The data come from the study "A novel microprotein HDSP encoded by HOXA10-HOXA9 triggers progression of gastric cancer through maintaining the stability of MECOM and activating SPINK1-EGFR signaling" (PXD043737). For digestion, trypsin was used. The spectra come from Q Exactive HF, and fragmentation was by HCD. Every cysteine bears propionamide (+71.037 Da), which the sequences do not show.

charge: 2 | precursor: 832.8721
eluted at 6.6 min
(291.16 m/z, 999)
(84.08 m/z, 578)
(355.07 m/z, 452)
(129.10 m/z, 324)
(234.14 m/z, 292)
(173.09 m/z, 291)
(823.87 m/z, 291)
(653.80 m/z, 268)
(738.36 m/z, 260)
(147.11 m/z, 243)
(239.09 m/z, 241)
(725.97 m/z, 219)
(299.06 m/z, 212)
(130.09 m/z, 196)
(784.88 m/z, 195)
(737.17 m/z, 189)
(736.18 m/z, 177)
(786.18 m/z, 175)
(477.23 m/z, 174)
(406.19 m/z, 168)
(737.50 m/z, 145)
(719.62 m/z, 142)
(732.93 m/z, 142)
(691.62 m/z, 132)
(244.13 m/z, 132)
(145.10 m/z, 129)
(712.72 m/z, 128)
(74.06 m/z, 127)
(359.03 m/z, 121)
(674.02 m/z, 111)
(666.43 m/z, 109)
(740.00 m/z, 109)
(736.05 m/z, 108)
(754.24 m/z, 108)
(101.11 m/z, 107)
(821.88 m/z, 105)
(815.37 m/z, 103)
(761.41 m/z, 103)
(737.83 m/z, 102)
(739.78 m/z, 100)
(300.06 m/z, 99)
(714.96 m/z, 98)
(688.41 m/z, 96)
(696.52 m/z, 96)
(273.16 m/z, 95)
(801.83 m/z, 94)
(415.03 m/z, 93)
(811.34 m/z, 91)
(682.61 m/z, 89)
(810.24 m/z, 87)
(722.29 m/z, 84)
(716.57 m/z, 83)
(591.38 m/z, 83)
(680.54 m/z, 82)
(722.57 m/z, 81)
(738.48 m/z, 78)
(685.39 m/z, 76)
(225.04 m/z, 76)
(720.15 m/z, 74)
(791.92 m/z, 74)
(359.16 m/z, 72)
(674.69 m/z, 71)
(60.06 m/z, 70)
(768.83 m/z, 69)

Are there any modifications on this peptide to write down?
The answer is no.

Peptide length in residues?
Residue count: 16.

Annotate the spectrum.
147.11: y1+ +K, 234.14: y2+ +S, 291.16: y3+ +G, 406.19: y4+ +D, 477.23: y5+ +A, 653.80: y12++, 173.09: b2+ +TA, 244.13: b3+ +A, 359.16: b4+ +D, 129.10: y1-H2O+, 130.09: y1-NH3+, 273.16: y3-H2O+, 737.83: y14-H2O++, 74.06: a1+, 145.10: a2+, 823.87: precursor-H2O++, 84.08: K-NH3 immonium, 101.11: K immonium

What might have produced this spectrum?
TAADKDRGEEDADGSK
Est. probability: 99%
Other candidates: n/a

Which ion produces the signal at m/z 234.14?
mz=234.14; ion=y2+; description=the last 2 residues (SK), charge 1+